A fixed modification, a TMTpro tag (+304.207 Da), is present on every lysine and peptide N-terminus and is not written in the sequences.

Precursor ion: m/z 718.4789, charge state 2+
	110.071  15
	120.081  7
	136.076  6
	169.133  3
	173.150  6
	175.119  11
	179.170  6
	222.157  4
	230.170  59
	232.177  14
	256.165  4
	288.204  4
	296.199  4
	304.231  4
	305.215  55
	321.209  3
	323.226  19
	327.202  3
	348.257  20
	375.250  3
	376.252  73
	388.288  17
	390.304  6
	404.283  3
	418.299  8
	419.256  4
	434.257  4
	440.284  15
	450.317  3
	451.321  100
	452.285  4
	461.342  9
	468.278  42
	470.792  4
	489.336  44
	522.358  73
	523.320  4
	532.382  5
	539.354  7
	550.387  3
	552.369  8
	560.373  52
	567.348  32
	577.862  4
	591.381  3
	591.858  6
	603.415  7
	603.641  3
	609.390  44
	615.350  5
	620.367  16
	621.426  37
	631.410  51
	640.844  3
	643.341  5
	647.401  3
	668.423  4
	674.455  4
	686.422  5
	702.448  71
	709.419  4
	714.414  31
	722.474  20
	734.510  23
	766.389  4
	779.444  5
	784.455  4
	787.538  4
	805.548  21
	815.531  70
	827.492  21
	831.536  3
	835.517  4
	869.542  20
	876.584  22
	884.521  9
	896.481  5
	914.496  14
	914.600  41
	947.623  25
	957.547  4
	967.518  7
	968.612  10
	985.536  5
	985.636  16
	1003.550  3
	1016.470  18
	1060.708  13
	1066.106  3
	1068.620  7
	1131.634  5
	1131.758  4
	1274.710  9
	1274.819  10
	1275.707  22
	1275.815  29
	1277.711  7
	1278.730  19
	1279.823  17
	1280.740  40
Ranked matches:
  AIAAALVAK [0.99]
Chemical formula: C54[13C]14H120N12[15N]4O16
Monoisotopic mass: 1434.9419 Da
Error: +0.9 ppm
Share of listed intensity explained: 52%
Bond coverage: 8 of 8
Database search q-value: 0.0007
Precursor neutral mass: 1434.943 Da
Cleavage: one end was not made by the enzyme
Peak assignments:
256.165 → internal IAA
305.215 → whole tag
327.202 → internal IAAA
348.257 → a1
376.252 → b1
451.321 → y1
461.342 → a2
489.336 → b2
522.358 → y2
532.382 → a3
560.373 → b3
603.415 → y3-H2O
621.426 → y3
631.410 → b4
674.455 → a5
702.448 → b5
734.510 → y4
787.538 → a6
805.548 → y5
815.531 → b6
876.584 → y6
914.600 → b7
947.623 → y7
985.636 → b8
1060.708 → y8

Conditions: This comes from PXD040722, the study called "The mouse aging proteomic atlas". The sample was taken from Mus musculus. Sample details: strain: C57BL/6J; genotype: wild type; mixed in run: ages 6, 15, 24 and 30 months. Enzymatic digestion was performed using trypsin. Measurements were performed with Orbitrap Fusion Lumos as the instrument.